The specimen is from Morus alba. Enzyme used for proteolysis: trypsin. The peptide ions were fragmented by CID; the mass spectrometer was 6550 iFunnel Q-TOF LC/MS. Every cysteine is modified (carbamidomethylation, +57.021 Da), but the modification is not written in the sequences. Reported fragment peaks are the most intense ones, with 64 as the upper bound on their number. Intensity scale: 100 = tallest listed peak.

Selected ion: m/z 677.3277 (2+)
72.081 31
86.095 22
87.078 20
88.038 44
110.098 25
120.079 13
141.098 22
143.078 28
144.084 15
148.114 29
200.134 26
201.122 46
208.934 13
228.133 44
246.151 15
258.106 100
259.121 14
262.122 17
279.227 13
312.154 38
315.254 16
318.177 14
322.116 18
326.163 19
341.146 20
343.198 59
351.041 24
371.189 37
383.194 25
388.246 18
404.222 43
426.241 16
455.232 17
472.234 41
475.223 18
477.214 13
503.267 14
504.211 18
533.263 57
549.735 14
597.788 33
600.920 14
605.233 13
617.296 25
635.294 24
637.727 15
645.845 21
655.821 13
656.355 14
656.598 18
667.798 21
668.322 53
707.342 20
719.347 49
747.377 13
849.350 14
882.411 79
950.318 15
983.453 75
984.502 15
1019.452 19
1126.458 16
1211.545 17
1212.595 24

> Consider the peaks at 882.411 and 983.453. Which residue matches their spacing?
gap=101.042; residue=threonine (T); residue mass=101.048

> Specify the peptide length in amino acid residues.
Number of residues: 12.

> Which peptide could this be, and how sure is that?
AADLTYWESAAR - 99%

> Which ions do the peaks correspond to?
258.11 b_3, 882.41 y_7, 983.45 y_8, 533.26 y_5, 668.32 parent-H2O 2+, 719.35 y_6, 88.04 D immonium, 404.22 y_4, 472.23 b_5, 371.19 b_4, 143.08 b_2, 617.30 b_6-H2O, 635.29 b_6, 86.10 L/I immonium, 1019.45 b_9-H2O, 1211.55 y_10, 246.15 y_2

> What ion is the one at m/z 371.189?
That peak, m/z 371.189, is b_4: the first 4 residues (AADL), charge 1+.